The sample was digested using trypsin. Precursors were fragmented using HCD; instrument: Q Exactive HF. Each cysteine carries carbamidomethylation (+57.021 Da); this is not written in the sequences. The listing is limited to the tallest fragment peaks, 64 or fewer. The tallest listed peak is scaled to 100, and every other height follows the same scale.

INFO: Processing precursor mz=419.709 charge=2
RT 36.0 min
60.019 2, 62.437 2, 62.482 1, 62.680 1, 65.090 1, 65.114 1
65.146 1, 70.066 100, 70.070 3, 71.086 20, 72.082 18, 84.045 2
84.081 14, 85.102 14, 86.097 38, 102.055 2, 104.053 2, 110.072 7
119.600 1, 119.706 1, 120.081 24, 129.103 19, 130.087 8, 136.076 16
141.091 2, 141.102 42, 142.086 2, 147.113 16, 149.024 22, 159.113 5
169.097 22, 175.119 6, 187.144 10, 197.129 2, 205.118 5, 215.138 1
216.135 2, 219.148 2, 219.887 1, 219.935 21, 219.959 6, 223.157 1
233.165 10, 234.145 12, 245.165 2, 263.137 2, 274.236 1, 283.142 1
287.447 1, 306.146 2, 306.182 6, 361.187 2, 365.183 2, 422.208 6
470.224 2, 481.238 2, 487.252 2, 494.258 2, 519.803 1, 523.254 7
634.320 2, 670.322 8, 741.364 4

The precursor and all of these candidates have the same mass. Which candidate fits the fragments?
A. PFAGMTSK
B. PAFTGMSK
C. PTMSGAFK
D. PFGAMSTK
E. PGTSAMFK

B, namely PAFTGMSK. How many b and y ions does each candidate match? 4 for A, 8 for B, 2 for C, 2 for D and 2 for E.

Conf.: 99%
Peak annotations:
147.113,y1
234.145,y2
365.183,y3
422.208,y4
523.254,y5
670.322,y6
741.364,y7
169.097,b2
129.103,y1-H2O
130.087,y1-NH3
216.135,y2-H2O
141.102,a2
306.146,FTG internal
70.066,imm(P)
84.081,imm(K-NH3)
104.053,imm(M)
120.081,imm(F)